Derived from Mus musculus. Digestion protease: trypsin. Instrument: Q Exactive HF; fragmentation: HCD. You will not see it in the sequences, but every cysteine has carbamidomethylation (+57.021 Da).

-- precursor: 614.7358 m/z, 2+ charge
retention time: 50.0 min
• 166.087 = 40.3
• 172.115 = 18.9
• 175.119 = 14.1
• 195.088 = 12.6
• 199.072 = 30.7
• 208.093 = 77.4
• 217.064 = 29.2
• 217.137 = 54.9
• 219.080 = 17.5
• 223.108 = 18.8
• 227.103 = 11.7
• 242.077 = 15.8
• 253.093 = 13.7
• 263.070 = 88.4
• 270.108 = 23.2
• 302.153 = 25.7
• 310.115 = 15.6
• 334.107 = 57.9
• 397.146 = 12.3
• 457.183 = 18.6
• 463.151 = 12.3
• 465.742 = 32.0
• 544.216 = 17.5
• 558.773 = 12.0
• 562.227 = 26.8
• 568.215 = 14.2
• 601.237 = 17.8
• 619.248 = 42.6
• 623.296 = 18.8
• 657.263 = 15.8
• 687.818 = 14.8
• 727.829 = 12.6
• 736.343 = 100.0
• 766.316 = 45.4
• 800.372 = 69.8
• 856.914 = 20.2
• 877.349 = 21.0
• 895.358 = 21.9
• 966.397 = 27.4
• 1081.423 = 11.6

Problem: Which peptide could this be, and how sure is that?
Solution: M[Oxidation]DAEFGHDSGF, secure, 99%

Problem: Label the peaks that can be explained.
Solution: y1 at 166.087; b2-CH4SO at 199.072; y2 at 223.108; b2 at 263.070; b3-CH4SO at 270.108; internal GHD at 310.115; b3 at 334.107; internal GHDS at 397.146; internal FGHD at 457.183; b4 at 463.151; y5-H2O at 544.216; y5 at 562.227; y6-H2O at 601.237; y6 at 619.248; y7 at 766.316; y8-H2O at 877.349; y8 at 895.358; y9 at 966.397; y10 at 1081.423

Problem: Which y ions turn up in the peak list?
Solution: y1, y2, y5, y6, y7, y8, y9 and y10.

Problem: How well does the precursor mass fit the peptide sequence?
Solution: Using the theoretical m/z of 614.7324, one obtains an error of +5.5 ppm.

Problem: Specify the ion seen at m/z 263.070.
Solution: m/z 263.070, ion b2, the first 2 residues (MD), charge 1+.